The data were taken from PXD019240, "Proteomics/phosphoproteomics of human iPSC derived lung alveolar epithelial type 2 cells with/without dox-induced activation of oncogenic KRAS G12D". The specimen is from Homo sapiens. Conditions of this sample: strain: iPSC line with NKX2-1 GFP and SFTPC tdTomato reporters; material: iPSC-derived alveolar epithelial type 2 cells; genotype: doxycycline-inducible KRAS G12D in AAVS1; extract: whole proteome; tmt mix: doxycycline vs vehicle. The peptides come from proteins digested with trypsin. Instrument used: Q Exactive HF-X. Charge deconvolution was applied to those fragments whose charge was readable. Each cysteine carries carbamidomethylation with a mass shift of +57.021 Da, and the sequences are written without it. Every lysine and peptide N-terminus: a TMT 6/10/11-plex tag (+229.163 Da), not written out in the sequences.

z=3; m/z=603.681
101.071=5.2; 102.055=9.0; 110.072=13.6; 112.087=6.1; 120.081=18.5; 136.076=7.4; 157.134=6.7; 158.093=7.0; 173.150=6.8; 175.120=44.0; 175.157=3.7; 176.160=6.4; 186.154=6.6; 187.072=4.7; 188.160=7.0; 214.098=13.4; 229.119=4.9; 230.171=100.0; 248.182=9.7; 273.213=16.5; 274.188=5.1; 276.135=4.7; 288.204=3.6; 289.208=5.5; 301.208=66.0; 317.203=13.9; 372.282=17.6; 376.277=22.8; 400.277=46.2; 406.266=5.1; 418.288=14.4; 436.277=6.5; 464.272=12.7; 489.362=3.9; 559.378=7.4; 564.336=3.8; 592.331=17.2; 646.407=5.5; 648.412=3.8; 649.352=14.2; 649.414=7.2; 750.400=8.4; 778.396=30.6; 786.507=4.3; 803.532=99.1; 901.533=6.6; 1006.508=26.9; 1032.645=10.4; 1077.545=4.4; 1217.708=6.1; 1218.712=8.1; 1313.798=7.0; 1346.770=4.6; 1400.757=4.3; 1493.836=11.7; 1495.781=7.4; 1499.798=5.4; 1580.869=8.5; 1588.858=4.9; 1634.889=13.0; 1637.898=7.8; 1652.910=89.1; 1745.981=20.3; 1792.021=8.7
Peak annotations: y1 +R = 175.120, y5 = 803.532, y9 = 1217.708, b1 +S = 317.203, b2 +F = 464.272, b3 +Q = 592.331, b4 +G = 649.352, b5 +E = 778.396, b7 +ID = 1006.508, b8 +A = 1077.545, y1-NH3 = 158.093, y5-NH3 = 786.507, y6-NH3 = 901.533, a1 = 289.208, a2 = 436.277, a3 = 564.336, a5 = 750.400, int(GE) = 187.072, int(ID) = 229.119, int(FQ) = 276.135, Q immonium = 101.071, E immonium = 102.055, R-NH3 immonium = 112.087, F immonium = 120.081, tag ion = 230.171, y9 13C = 1218.712
Candidates:
* SFQGEIDALSKR (confidence 0.99)
PTMs: only the fixed ones
Elemental formula: C74[13C]8H135N19[15N]2O24
Bonds covered: 8 of 11
Protein's organism: Homo sapiens
Stretches of unproven order: I6-D7, L9-K11